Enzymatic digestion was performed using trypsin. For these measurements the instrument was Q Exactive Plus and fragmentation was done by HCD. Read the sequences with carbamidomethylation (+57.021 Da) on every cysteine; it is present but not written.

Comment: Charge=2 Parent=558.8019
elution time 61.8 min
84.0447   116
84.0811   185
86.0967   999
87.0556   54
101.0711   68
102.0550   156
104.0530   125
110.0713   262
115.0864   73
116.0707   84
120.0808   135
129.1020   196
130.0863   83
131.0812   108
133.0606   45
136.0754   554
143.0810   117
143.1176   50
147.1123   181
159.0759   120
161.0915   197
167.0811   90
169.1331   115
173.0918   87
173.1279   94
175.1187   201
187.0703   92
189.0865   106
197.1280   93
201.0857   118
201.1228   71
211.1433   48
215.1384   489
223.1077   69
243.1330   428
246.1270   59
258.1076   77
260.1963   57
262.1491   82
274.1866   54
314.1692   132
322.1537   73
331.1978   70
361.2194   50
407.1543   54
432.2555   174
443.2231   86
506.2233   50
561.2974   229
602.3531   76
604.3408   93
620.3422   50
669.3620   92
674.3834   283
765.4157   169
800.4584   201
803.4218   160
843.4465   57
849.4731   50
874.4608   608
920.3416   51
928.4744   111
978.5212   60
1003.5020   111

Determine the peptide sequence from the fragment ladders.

Converting the precursor at m/z 558.8019 (2+) to neutral mass gives 1115.589 Da.

y ladder from the C-terminus, baseline water + proton = 19.018:
y1 175.1187: +156.1009 = R
y2 262.1491: +87.0304 = S
y3 361.2194: +99.0703 = V
y4 432.2555: +71.0361 = A
y5 561.2974: +129.0419 = E
y6 674.3834: +113.0860 = L/I
y7 803.4218: +129.0384 = E
y8 874.4608: +71.0390 = A
y9 1003.5020: +129.0412 = E
MH+ - last y ion: 113.09 = L/I

b series from the N-terminal end, starting value H+ (1.007):
b2 243.1330: +242.1257 = a gap, perhaps E + L/I, or K + N
b3 314.1692: +71.0362 = A

The match is the peptide LEAELEAVSR. Its calculated mass is 1115.582 Da. The masses do not tell L from I, so that choice is not read from the ladders.

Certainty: 90%
Peak identities: y1 (175.1187), y2 (262.1491), y3 (361.2194), y4 (432.2555), y5 (561.2974), y6 (674.3834), y7 (803.4218), y8 (874.4608), y9 (1003.5020), b2 (243.1330), b3 (314.1692), a2 (215.1384), EA-CO internal (173.0918), EA internal (201.0857), immonium E-H2O (84.0447), immonium L/I (86.0967), immonium E (102.0550)